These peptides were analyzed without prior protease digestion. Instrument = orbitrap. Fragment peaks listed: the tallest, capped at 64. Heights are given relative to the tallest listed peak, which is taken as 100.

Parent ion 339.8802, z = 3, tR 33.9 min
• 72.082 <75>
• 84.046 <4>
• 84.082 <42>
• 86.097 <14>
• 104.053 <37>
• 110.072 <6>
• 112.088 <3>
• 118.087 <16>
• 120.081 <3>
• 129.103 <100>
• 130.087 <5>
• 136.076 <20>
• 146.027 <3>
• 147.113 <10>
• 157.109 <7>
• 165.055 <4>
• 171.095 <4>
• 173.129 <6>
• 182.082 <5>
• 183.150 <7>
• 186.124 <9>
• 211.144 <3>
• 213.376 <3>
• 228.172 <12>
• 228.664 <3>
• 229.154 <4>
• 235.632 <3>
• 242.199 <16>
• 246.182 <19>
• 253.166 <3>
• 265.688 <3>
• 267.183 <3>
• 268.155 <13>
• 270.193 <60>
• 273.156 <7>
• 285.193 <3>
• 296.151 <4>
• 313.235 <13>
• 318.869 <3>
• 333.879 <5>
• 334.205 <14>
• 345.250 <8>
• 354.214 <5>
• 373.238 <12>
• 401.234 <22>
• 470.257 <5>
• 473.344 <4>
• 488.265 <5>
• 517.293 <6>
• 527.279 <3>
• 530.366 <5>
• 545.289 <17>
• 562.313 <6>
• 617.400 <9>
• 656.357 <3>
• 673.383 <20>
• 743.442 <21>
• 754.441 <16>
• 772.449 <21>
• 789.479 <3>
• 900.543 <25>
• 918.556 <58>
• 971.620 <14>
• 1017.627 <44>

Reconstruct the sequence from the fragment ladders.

With m/z 339.8802 and charge 3+, the precursor has a neutral mass of 1016.619 Da.

y-ion ladder, read starting at the C-terminus, from H2O plus a proton (19.018):
y1 118.087: +99.069 = V
y2 246.182: +128.095 = K
y3 345.250: +99.068 = V
y4 473.344: +128.094 = K
y5 530.366: +57.022 = G
y6 617.400: +87.034 = S
From the final y ion to the whole peptide (MH+): 400.23 = a gap (residues unknown)

b ions: N-terminus first, starting mass one proton (1.007):
b2 270.193: +269.186 = tentatively L/I + R, order unknown
b3 401.234: +131.041 = M
b4 488.265: +87.031 = S
b5 545.289: +57.024 = G
b6 673.383: +128.094 = K
b7 772.449: +99.066 = V
b8 900.543: +128.094 = K
Delta mass, final b ion to full peptide (MH+ minus water): 99.07 = V

Sequence with mass gaps: [269.186 Da]MSGKVKV.

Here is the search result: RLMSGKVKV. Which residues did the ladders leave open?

269.186 = RL (calculated 269.185)
Peptide mass: 1016.616 Da (calculated).

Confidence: 0.99
Annotation: 118.087 = y1, 246.182 = y2, 345.250 = y3, 173.129 = y3 2+, 473.344 = y4, 530.366 = y5, 265.688 = y5 2+, 617.400 = y6, 270.193 = b2, 401.234 = b3, 488.265 = b4, 545.289 = b5, 673.383 = b6, 772.449 = b7, 900.543 = b8, 228.172 = y2-H2O, 229.154 = y2-NH3, 228.664 = y4-NH3 2+, 253.166 = b2-NH3, 470.257 = b4-H2O, 235.632 = b4-H2O 2+, 527.279 = b5-H2O, 656.357 = b6-NH3, 754.441 = b7-H2O, 242.199 = a2, 373.238 = a3, 517.293 = a5, 333.879 = prec-H2O 3+, 334.205 = prec-NH3 3+, 1017.627 = prec, 186.124 = internal GK, 273.156 = internal SGK, 285.193 = internal GKV, 72.082 = immonium V, 84.082 = immonium K-NH3, 86.097 = immonium L/I, 104.053 = immonium M, 112.088 = immonium R-NH3